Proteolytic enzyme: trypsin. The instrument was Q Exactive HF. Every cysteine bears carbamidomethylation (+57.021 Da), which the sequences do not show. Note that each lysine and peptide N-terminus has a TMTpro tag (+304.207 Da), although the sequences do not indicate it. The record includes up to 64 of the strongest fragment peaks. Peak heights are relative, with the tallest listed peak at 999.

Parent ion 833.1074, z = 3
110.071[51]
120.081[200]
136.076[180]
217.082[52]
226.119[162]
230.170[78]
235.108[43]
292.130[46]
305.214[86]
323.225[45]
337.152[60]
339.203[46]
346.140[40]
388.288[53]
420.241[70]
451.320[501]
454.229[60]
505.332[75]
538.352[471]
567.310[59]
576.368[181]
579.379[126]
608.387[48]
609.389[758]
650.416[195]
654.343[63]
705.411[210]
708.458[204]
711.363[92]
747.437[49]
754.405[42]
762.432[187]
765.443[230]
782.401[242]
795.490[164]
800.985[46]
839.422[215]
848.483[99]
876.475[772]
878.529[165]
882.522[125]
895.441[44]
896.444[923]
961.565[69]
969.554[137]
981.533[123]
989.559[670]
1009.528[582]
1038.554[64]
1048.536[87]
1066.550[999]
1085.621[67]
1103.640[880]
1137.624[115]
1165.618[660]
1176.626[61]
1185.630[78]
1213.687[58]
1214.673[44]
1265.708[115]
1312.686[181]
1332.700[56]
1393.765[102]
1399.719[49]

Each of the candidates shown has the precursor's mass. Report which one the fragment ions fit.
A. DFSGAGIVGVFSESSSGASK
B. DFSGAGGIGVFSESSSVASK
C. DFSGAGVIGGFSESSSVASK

Choice B (DFSGAGGIGVFSESSSVASK). Series b and y, matched ions: 9 for A, 21 for B and 18 for C.

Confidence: near certain
Labelled peaks: F immonium = 120.081; int(SE) = 217.082; int(FS) = 235.108; int(FSG) = 292.130; whole tag = 305.214; b1 = 420.241; y1 = 451.320; y2 = 538.352; b2 = 567.310; y3 = 609.389; b3 = 654.343; y4 = 708.458; b4 = 711.363; a5 = 754.405; b5 = 782.401; y5 = 795.490; b6 = 839.422; y6 = 882.522; b7 = 896.444; y7 = 969.554; a8 = 981.533; b8 = 1009.528; a9 = 1038.554; b9-H2O = 1048.536; b9 = 1066.550; a10 = 1137.624; b10 = 1165.618; y9 = 1185.630; b11 = 1312.686; y10 = 1332.700; b12 = 1399.719
Likely co-fragmented peptide: SLAEGNLLYQPQLDAQK, 3+, precursor 832.80. Ions: b2 = 505.332; b3 = 576.368; y2 = 579.379; y3 = 650.416; b4 = 705.411; b5 = 762.432; y4 = 765.443; b6 = 876.475; y5 = 878.529; b7 = 989.559; y7 = 1103.640; b9 = 1265.708; b10 = 1393.765